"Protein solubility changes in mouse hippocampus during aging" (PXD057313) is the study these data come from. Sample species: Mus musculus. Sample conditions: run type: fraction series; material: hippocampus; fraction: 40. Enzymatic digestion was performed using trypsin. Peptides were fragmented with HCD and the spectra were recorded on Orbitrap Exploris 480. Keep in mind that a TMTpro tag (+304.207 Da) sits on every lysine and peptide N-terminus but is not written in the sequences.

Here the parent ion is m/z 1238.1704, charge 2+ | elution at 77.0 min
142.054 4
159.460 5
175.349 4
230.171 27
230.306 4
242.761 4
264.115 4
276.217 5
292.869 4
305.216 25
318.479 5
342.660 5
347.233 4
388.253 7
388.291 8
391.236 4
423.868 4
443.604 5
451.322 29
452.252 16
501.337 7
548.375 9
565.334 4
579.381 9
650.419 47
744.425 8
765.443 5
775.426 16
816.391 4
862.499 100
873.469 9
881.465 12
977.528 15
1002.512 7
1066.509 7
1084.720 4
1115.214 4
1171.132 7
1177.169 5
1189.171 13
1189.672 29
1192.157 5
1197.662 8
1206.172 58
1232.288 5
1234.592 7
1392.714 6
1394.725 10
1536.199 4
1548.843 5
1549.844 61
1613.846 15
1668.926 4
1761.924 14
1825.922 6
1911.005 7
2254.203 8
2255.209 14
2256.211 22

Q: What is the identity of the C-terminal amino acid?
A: Lysine (K).

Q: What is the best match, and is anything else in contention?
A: M[+15.9949]LGGEEEKDPDAQK
Match confidence: secure, 99%

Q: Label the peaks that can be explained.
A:
* 451.32 = y1 +K
* 579.38 = y2 +Q
* 650.42 = y3 +A
* 765.44 = y4 +D
* 862.50 = y5 +P
* 977.53 = y6 +D
* 1911.01 = y12
* 452.25 = b1 +M[+15.9949]
* 565.33 = b2 +L
* 1066.51 = b7
* 1613.85 = b9 +KD
* 1825.92 = b11 +PD
* 501.34 = b2-64
* 744.43 = b5-64
* 873.47 = b6-64
* 1002.51 = b7-64
* 1549.84 = b9-64
* 1761.92 = b11-64
* 1206.17 = precursor-64(2+)
* 305.22 = intact tag

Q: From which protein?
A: Complexin-2 (Cplx2, P84086), residues 19 to 32.

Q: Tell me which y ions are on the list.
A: y1, y2, y3, y4, y5, y6 and y12.